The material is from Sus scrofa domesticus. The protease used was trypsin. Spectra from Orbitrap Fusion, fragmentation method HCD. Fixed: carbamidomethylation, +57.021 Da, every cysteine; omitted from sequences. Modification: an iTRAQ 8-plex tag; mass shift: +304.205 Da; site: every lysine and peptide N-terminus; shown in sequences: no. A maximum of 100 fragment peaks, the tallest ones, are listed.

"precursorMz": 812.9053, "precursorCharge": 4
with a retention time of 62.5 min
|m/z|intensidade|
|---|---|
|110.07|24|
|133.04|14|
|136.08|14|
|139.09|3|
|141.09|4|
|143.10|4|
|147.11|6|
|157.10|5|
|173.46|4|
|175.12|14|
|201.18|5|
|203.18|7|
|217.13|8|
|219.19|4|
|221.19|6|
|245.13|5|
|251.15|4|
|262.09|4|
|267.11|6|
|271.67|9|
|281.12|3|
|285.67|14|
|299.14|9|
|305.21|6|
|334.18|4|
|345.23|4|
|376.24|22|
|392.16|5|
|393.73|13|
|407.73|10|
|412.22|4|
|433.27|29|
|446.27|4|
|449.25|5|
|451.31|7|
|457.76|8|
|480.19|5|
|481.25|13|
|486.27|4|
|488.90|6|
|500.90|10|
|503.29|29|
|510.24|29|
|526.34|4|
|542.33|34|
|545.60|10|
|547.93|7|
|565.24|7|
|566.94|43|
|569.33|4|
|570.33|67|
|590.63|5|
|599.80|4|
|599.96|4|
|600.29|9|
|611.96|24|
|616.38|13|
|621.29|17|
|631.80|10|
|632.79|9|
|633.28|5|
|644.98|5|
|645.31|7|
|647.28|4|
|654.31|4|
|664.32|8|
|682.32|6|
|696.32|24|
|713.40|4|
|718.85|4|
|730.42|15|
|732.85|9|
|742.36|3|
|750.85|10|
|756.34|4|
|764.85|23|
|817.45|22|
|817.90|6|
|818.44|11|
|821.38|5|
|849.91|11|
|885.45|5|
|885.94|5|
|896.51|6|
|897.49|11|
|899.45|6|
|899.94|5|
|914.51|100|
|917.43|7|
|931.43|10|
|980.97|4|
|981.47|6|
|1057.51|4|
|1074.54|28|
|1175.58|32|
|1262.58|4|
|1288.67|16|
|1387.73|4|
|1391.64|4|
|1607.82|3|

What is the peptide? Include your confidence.
AGHPFM[Oxidation]WN[Deamidated]EHLGYVLTCPSNLGTGLR (very likely)

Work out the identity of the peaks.
110.07	Imm-H
133.04	Imm-C(cam)
136.08	Imm-Y
175.12	y1
217.13	int PF-CO
245.13	int PF
251.15	int HL
262.09	int TC
267.11	int EH
281.12	int PSN-H2O
285.67	b3 2+
299.14	int PSN
345.23	y3
376.24	b1
392.16	int PFM[Oxidation]
407.73	b5 2+
412.22	int PSNL
433.27	b2
446.27	y4
449.25	y9-NH3 2+
457.76	y9 2+
481.25	b6 2+
486.27	y5-NH3
503.29	y5
510.24	b10 3+
542.33	a3
547.93	b11 3+
566.94	b12 3+
570.33	b3
616.38	y6
621.29	b13 3+
631.80	b8 2+
654.31	b14 3+
696.32	b9 2+
713.40	y7-NH3
730.42	y7
756.34	b10-NH3 2+
764.85	b10 2+
817.45	y8
821.38	b11 2+
849.91	b12 2+
896.51	y9-H2O
897.49	y9-NH3
914.51	y9
931.43	b13 2+
980.97	b14 2+
981.47	b14 2+ 13C
1057.51	y10-NH3
1074.54	y10
1175.58	y11
1262.58	b8
1288.67	y12
1387.73	y13
1391.64	b9
1607.82	y15

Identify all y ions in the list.
y1, y3, y4, y5, y6, y7, y8, y9, y10, y11, y12, y13 and y15.

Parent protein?
Creatine kinase M-type (CKM, Q5XLD3), residues 267 to 292; number of other genes with the same peptide: 1.

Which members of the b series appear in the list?
b1, b2, b3, b5, b6, b8, b9, b10, b11, b12, b13 and b14.